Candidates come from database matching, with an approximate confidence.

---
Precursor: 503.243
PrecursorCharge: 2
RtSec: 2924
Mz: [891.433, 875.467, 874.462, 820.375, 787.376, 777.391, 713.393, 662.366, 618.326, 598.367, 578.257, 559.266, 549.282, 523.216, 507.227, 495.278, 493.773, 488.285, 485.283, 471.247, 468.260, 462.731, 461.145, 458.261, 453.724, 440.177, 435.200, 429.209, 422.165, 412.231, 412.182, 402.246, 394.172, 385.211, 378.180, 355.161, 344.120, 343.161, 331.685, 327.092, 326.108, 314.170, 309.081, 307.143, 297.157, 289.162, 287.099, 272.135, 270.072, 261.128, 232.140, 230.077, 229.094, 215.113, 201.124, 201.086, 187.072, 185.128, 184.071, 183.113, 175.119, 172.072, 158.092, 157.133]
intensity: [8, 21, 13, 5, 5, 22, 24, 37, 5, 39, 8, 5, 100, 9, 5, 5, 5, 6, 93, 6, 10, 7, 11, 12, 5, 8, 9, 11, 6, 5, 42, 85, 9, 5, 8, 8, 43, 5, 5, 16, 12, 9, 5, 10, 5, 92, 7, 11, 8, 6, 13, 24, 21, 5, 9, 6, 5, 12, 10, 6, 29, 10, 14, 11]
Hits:
#1 GGNDIM(ox)IGGR, very high, 99%
PTMs: oxidation on M6 | Chemical formula: C39H68N14O15S | Intensity explained: 69% | Cleavages seen: 8 of 9 | Source protein: PaxA, putative (SPO0227, Q5LX13) | Protein positions: 296-305 | Precursor neutral mass: 1004.471 Da | Stretches of unproven order: none
Ion assignments:
158.092: y1-NH3
172.072: int(GN)
175.119: y1
215.113: y2-NH3
229.094: b3
230.077: int(ND)
232.140: y2
261.128: int(IM(ox))
272.135: y3-NH3
287.099: int(GND)
289.162: y3
326.108: b4-H2O
327.092: b4-NH3
331.685: y6++
343.161: int(NDI)
344.120: b4
402.246: y4
440.177: b5-NH3
471.247: precursor-CH4SO++
485.283: y5-CH4SO
549.282: y5
598.367: y6-CH4SO
662.366: y6
713.393: y7-CH4SO
777.391: y7
891.433: y8

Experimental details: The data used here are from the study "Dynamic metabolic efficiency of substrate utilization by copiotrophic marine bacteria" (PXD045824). The study covers Alteromonas macleodii and Ruegeria pomeroyi DSS-3. The sample: strain: DSS-3; material: cells; medium: acetate. The protease used was trypsin. Acquisition was done on Orbitrap Fusion.